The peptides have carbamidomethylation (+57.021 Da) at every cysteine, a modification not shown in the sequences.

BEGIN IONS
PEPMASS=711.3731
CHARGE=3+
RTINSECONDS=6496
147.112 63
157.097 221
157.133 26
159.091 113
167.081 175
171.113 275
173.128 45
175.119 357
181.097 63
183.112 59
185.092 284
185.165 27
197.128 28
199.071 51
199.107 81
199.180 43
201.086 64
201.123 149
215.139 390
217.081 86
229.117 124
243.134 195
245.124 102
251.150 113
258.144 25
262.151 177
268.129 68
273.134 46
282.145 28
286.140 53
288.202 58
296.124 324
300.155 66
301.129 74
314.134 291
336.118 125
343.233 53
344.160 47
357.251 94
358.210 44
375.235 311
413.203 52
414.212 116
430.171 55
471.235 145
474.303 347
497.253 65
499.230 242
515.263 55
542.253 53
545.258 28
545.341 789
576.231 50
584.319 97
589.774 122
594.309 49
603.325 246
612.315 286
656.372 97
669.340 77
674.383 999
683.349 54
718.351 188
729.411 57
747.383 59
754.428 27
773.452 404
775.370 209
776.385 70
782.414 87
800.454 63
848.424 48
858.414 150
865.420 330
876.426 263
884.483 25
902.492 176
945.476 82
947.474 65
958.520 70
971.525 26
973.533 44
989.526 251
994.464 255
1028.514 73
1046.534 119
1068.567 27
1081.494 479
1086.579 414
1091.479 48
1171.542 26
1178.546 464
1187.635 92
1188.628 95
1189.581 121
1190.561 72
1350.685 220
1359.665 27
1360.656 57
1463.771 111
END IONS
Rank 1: VAPTYHLYTPSEVEAVISR
ID confidence: very high
Not ruled out: n/a
PTMs: none
Elemental formula: C97H150N24O30
Mass error: +1.2 ppm
Bonds covered: 14 of 18
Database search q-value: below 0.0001
Measured neutral mass: 2131.097 Da
Ions assigned: 175.119 y1, 262.151 y2, 375.235 y3, 474.303 y4, 545.341 y5, 674.383 y6, 773.452 y7, 902.492 y8, 989.526 y9, 1086.579 y10, 1187.635 y11, 1350.685 y12, 1463.771 y13, 171.113 b2, 669.340 b6, 782.414 b7, 945.476 b8, 1046.534 b9, 1359.665 b12, 245.124 y2-NH3, 358.210 y3-NH3, 656.372 y6-H2O, 884.483 y8-H2O, 1068.567 y10-H2O, 1028.514 b9-H2O, 754.428 a7, 268.129 internal-TPS-H2O, 282.145 internal-VEA-H2O, 286.140 internal-TPS, 296.124 internal-PSE-H2O, 300.155 internal-VEA, 314.134 internal-PSE, 413.203 internal-PSEV, 414.212 internal-YHL, 499.230 internal-PTYH, 515.263 internal-TYHL, 612.315 internal-PTYHL, 1188.628 y11 13C
Probable second peptide in the scan: LEPSEFDEWIR (2+), giving 243.134 b2, 288.202 y2, 603.325 y4, 718.351 y5, 865.420 y6, 994.464 y7, 1081.494 y8, 1178.546 y9

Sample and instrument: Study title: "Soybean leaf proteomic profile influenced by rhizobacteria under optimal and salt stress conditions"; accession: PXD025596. The specimen is from Glycine max. The sample: material: leaf; setting: growth chamber, vermiculite; time: 28 days after planting. Peptides were produced with trypsin as the protease. Run on Q Exactive HF.